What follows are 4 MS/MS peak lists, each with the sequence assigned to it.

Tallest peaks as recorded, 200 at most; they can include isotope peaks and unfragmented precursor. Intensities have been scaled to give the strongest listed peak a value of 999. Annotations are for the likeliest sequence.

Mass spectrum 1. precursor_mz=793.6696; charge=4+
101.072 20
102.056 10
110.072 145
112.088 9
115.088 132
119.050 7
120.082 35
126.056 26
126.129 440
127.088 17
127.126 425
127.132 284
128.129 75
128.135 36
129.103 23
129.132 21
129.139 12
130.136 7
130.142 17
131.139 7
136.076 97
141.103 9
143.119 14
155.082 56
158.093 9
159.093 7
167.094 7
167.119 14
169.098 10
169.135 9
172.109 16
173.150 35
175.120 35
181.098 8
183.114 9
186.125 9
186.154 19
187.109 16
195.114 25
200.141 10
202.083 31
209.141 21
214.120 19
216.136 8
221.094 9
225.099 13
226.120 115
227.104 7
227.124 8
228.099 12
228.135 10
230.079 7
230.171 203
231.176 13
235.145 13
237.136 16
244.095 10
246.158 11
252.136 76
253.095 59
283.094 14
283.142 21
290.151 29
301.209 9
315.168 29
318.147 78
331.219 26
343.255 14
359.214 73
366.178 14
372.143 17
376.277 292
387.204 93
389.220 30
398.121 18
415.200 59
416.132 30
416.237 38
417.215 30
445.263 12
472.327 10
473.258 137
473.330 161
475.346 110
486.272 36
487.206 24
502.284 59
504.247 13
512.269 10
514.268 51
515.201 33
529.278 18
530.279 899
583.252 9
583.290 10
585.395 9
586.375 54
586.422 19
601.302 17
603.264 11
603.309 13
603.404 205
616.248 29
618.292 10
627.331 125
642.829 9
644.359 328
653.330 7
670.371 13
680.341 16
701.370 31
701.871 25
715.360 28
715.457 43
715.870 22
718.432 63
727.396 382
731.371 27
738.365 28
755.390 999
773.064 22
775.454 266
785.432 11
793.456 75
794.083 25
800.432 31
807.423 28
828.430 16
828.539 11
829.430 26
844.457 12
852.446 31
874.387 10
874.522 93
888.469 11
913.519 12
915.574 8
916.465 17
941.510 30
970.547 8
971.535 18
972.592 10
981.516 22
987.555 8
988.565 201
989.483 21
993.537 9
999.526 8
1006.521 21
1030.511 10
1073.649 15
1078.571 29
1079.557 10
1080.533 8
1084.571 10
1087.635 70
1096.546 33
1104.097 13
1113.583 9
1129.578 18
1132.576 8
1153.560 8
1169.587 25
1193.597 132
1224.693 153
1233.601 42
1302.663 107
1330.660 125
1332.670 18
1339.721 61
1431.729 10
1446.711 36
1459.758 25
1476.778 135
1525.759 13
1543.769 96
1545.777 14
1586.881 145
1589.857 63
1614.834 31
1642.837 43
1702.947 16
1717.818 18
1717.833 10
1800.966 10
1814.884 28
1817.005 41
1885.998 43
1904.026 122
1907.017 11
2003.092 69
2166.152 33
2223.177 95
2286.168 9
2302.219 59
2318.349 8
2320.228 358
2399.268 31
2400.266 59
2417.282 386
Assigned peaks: y1 376.277, y2 475.346, y3 603.404, y4 718.432, y5 775.454, y6 874.522, y7 988.565, y8 1087.635, y9 1224.693, y10 1339.721, y10++ 670.371, y11 1476.778, y12 1589.857, y13 1702.947, y14 1817.005, y15 1904.026, y16 2003.092, y17 2166.152, y18 2223.177, y19 2320.228, y20 2417.282, b1 359.214, b2 416.237, b3 473.258, b4 530.279, b5 627.331, b6 755.390, b7 852.446, b9 1006.521, b10 1169.587, y3-H2O 585.395, y3-NH3 586.375, y7-H2O 970.547, y7-NH3 971.535, y7-NH3++ 486.272, y11-NH3 1459.758, y15-H2O 1885.998, y16-NH3++ 993.537, y19-H2O 2302.219, y20-H2O 2399.268, y20-NH3 2400.266, b4-H2O 512.269, b6-NH3 738.365, b9-NH3 989.483, a1 331.219, a3 445.263, a4 502.284, a6 727.396, int(GP-CO) 127.088, int(GP) 155.082, int(PP-CO) 167.119, int(VS-H2O) 169.098, int(VN-CO) 186.125, int(VS) 187.109, int(PP) 195.114, int(NL-CO) 200.141, int(SN) 202.083, int(HV-CO) 209.141, int(VN) 214.120, int(GY) 221.094, int(HD-CO) 225.099, int(PQ) 226.120, int(NL) 228.135, int(HV) 237.136, int(DQ) 244.095, int(PPG) 252.136, int(HD) 253.095, int(GPQ) 283.142, int(SNL) 315.168, int(PGY) 318.147, int(LHD) 366.178, int(PPGY) 415.200, int(PGYV) 417.215, int(PGYVS) 504.247, int(PPGYV) 514.268, int(PPGYVS) 601.302, int(PGYVSN) 618.292, Q immonium 101.072, E immonium 102.056, H immonium 110.072, Y immonium 136.076, whole tag 230.171, tag reporter 126.129, tag reporter 127.126, tag reporter 127.132, tag reporter 128.129, tag reporter 128.135, tag reporter 129.132, tag reporter 129.139, tag reporter 130.136, tag reporter 130.142, tag reporter 131.139, int(PQ) isotope 227.124, whole tag isotope 231.176
Possible peptides: {"(+229.16)-EGGGPQPPGYVSNLLHDHVNVGDQVK(+229.16)": "confident"}

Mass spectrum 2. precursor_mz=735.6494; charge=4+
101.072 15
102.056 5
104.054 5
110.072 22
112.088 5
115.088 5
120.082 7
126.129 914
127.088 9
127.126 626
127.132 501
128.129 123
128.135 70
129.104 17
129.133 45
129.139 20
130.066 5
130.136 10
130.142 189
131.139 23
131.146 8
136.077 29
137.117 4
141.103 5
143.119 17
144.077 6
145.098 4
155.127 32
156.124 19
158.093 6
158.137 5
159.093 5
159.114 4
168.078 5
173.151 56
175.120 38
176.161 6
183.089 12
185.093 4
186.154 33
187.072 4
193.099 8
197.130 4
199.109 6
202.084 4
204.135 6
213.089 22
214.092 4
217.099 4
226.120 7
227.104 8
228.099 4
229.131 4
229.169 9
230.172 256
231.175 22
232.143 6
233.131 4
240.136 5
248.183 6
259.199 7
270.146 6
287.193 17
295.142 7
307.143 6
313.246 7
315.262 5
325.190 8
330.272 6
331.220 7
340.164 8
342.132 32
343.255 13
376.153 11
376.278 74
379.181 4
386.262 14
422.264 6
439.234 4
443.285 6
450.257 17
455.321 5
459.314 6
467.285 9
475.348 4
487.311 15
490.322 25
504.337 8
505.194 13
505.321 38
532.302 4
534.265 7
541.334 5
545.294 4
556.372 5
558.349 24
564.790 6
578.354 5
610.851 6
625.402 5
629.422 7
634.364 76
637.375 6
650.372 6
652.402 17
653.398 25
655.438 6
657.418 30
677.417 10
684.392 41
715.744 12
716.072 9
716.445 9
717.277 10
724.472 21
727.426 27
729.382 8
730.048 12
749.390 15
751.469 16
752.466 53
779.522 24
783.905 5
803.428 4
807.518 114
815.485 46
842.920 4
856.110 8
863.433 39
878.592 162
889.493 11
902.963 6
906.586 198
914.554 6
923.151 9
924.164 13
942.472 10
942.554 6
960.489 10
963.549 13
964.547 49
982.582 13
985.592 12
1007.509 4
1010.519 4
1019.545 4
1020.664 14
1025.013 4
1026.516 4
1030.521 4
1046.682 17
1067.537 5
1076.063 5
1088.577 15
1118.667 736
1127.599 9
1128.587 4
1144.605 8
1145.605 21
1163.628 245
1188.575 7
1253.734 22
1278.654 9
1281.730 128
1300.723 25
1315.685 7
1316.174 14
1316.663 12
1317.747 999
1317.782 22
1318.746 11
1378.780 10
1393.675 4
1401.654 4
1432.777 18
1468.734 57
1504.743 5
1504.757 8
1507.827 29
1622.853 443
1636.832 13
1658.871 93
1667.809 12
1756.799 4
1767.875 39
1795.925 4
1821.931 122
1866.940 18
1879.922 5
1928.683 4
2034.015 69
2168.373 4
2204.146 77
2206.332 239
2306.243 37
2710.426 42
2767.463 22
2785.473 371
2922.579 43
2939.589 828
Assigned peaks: y1 376.278, y2 505.321, y3 634.364, y4 749.390, y5 863.433, y6++ 610.851, y7 1317.747, y8 1432.777, y10 1658.871, y11 1821.931, y13 2034.015, b1 287.193, b2 450.257, b3 807.518, b4 906.586, b6 1118.667, b7 1281.730, b8 1378.780, b9 1507.827, b10 1622.853, b14 2306.243, y2-H2O 487.311, y7-NH3 1300.723, y7-H2O++ 650.372, y11-NH3++ 902.963, a1 259.199, a2 422.264, a3 779.522, a4 878.592, a7 1253.734, prec 2939.589, int(PD-CO) 185.093, int(VP) 197.130, int(PE-CO) 199.109, int(PD) 213.089, int(PE) 227.104, int(PED) 342.132, int(PDY) 376.153, int(PK(+229.16)) 455.321, int(DYPE) 505.194, int(DPK(+229.16)N) 684.392, int(PDYPED) 717.277, int(PK(+229.16)NDEE) 942.472, E immonium 102.056, Y immonium 136.077, whole tag 230.172, tag reporter 126.129, tag reporter 127.126, tag reporter 127.132, tag reporter 128.129, tag reporter 128.135, tag reporter 129.133, tag reporter 129.139, tag reporter 130.136, tag reporter 130.142, tag reporter 131.139, tag reporter 131.146, int(PD) isotope 214.092, whole tag isotope 231.175, y7 isotope 1318.746
Possible peptides: {"(+229.16)-GYK(+229.16)VPDYPEDPK(+229.16)NDEEK(+229.16)": "confident"}

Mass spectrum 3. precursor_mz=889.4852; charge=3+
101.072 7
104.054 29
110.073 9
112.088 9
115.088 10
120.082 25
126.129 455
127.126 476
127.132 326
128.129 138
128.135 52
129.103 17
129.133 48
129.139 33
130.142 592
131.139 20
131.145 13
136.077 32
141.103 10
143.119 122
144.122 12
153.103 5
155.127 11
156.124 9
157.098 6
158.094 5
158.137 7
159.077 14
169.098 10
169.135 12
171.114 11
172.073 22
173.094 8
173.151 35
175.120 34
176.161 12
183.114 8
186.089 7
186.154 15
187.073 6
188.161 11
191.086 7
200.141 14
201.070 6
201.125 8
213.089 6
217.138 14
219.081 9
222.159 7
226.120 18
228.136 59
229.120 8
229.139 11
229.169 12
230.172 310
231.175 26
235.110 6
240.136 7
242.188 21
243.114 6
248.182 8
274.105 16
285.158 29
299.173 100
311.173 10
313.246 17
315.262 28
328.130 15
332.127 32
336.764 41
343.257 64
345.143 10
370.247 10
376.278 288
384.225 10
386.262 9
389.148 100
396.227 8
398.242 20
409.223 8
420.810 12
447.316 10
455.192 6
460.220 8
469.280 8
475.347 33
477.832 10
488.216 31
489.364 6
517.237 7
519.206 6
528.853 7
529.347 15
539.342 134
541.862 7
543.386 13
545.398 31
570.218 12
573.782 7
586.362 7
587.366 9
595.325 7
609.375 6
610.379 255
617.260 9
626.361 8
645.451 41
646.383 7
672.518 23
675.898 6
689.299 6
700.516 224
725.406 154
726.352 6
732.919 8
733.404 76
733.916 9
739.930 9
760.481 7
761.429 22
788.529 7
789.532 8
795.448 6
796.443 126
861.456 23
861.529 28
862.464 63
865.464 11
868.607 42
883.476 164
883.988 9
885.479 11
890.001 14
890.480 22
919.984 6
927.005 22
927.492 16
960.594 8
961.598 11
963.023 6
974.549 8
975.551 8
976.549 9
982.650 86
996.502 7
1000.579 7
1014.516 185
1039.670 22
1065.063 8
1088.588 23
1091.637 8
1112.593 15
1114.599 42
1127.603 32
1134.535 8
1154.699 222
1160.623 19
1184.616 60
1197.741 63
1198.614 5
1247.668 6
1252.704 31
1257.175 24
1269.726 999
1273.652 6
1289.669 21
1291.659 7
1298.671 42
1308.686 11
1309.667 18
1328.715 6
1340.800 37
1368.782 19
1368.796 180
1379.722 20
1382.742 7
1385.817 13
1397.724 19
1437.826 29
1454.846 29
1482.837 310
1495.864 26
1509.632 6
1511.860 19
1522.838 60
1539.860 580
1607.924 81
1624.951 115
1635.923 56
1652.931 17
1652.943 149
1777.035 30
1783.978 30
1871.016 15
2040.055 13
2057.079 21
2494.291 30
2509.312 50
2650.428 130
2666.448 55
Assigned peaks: y1 376.278, y2 539.342, y3 610.379, y4 725.406, y5 796.443, y6 883.476, y7 1014.516, y8 1127.603, y9 1184.616, y10 1298.671, y11 1397.724, b1 343.257, b2 700.516, b4 868.607, b5 982.650, b6 1039.670, b7 1154.699, b8 1269.726, b9 1368.796, b10 1482.837, b11 1539.860, b12 1652.943, b13 1783.978, b14 1871.016, b16 2057.079, y6-H2O 865.464, y7-H2O 996.502, y11-H2O 1379.722, b8-NH3 1252.704, b8-H2O++ 626.361, b9-H2O++ 675.898, b10-H2O++ 732.919, b10-NH3++ 733.404, b11-NH3 1522.838, b11-H2O++ 761.429, b12-NH3 1635.923, b14-H2O++ 927.005, b14-NH3++ 927.492, b15-NH3++ 963.023, b16-NH3 2040.055, a1 315.262, a2 672.518, a9 1340.800, a10 1454.846, a11 1511.860, a12 1624.951, prec 2666.448, int(PA-CO) 141.103, int(GL-CO) 143.119, int(AN-CO) 158.094, int(SA) 159.077, int(PA) 169.098, int(GL) 171.114, int(NG) 172.073, int(AN) 186.089, int(AD) 187.073, int(MS-CO) 191.086, int(MS-H2O) 201.070, int(MS) 219.081, int(AY) 235.110, int(SAD) 274.105, int(NGL) 285.158, int(SADA) 345.143, int(VNGL) 384.225, int(PANGD) 455.192, int(PANGDD) 570.218, M immonium 104.054, Y immonium 136.077, whole tag 230.172, tag reporter 126.129, tag reporter 127.126, tag reporter 127.132, tag reporter 128.129, tag reporter 128.135, tag reporter 129.133, tag reporter 129.139, tag reporter 130.142, tag reporter 131.139, tag reporter 131.145, int(GL-CO) isotope 144.122, whole tag isotope 231.175
Possible peptides: {"(+229.16)-LK(+229.16)PANGDDVNGLMSADAYK(+229.16)": "confident"}

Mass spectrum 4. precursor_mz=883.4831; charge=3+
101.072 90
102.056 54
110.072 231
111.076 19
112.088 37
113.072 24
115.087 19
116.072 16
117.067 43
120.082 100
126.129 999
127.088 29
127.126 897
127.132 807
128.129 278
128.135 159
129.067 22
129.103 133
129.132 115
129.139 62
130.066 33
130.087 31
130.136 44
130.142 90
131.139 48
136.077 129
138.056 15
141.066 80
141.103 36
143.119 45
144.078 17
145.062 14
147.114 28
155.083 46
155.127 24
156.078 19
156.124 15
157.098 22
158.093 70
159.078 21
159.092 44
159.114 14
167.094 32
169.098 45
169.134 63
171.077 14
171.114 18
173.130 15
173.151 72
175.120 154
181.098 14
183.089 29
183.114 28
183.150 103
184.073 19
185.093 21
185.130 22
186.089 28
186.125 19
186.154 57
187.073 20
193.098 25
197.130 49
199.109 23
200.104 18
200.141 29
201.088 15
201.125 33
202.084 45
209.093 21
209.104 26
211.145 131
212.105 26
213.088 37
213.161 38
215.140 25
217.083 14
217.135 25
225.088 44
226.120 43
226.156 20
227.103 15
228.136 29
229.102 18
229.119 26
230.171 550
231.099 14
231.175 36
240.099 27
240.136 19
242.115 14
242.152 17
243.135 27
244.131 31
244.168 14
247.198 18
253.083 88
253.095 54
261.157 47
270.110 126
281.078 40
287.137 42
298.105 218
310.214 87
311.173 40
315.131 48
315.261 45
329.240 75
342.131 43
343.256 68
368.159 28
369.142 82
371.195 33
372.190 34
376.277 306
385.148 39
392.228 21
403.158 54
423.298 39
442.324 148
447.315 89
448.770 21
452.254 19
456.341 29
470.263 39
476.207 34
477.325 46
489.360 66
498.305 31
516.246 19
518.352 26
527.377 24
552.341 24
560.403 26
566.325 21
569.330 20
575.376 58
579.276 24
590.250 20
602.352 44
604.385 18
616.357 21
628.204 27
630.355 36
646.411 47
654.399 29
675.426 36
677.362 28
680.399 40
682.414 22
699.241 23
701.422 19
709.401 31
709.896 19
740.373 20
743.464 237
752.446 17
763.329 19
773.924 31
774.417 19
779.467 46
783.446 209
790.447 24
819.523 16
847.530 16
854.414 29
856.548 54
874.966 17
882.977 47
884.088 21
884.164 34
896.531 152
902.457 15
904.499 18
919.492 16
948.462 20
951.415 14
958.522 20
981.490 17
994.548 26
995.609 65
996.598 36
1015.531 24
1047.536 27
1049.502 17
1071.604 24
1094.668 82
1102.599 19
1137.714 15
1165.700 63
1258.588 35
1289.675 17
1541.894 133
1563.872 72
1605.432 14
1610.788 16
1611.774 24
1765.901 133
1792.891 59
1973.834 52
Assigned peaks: y1 376.277, y2 447.315, y3 518.352, y4 575.376, y5 646.411, y6 743.464, y7 856.548, b1 329.240, b2 442.324, b4 654.399, b5 783.446, b6 896.531, b7 995.609, b8 1094.668, b9 1165.700, b11++ 709.401, b12++ 773.924, b14 1792.891, a9 1137.714, int(AGA) 200.104, int(PAG) 226.120, int(PDE) 342.131, E immonium 102.056, H immonium 110.072, whole tag 230.171, tag reporter 126.129, tag reporter 127.126, tag reporter 127.132, tag reporter 128.129, tag reporter 128.135, tag reporter 129.132, tag reporter 129.139, tag reporter 130.136, tag reporter 130.142, tag reporter 131.139, H immonium isotope 111.076, whole tag isotope 231.175
Possible peptides: {"(+229.16)-VLPDEIVVAHDEMDLPAGAAK(+229.16)": "confident"}

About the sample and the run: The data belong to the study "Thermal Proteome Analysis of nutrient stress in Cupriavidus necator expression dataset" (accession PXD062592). Sample: Cupriavidus necator H16. The study examines how Cupriavidus necator H16 responds to nitrogen limitation, which induces PHA bioplastic production. Cells were grown 48 h in minimal gluconate medium with full or limited ammonium. They were compared by expression proteomics and by TMT-labelled thermal proteome profiling of intact cells across a heat gradient. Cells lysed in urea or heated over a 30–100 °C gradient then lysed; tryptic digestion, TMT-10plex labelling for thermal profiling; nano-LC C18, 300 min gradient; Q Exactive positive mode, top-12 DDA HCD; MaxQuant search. Peptides were produced with trypsin as the protease. The mass spectrometer used for acquisition was Q Exactive. Fragment m/z values are singly charged equivalents where a charge could be assigned, and as recorded otherwise.